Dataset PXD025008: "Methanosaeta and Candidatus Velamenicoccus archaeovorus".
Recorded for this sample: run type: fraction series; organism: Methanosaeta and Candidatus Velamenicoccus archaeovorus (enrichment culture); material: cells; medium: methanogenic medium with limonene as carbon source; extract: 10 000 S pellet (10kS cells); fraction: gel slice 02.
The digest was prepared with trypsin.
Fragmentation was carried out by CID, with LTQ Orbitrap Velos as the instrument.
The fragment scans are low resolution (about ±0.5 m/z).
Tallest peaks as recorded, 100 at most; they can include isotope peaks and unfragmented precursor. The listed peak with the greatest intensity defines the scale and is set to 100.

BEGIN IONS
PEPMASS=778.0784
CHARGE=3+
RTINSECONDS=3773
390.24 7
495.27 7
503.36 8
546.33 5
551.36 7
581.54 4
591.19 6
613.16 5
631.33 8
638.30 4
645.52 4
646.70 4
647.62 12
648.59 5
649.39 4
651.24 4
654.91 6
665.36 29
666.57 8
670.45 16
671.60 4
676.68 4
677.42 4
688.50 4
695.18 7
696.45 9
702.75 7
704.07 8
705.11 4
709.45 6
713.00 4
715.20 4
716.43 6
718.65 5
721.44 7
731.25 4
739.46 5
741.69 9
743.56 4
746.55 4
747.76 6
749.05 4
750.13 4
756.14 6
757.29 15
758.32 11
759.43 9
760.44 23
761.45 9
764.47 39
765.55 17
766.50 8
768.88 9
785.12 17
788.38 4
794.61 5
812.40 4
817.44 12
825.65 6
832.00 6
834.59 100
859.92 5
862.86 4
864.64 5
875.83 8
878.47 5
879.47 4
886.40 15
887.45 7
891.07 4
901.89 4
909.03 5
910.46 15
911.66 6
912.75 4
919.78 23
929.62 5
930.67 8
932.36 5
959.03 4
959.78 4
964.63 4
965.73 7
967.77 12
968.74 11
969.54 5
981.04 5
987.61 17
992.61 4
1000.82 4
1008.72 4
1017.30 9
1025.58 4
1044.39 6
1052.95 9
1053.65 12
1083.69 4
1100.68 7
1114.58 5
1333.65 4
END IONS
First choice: GGIPAVGIVPNNEDIESPGLLDR
Confidence: 99%
Mods: none; Formula: C101H166N28O35; Precursor mass error: +2.7 ppm; Explained intensity: 38%; Bond coverage: 10 of 22; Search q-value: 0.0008; Residues whose order the peaks leave open: G1-I3, P4-V6, P10-E13, P18-R23
Assignments:
834.59 → y15^2
764.47 → b9
665.36 → b8
919.78 → y17^2
765.55 → b9 isotope
785.12 → y14^2
670.45 → y6
757.29 → y7
910.46 → y17-H2O^2
886.40 → y8
1052.95 → y20^2
887.45 → y8 isotope
495.27 → b6
1114.58 → y10
1333.65 → b14
671.60 → y6 isotope
891.07 → y16^2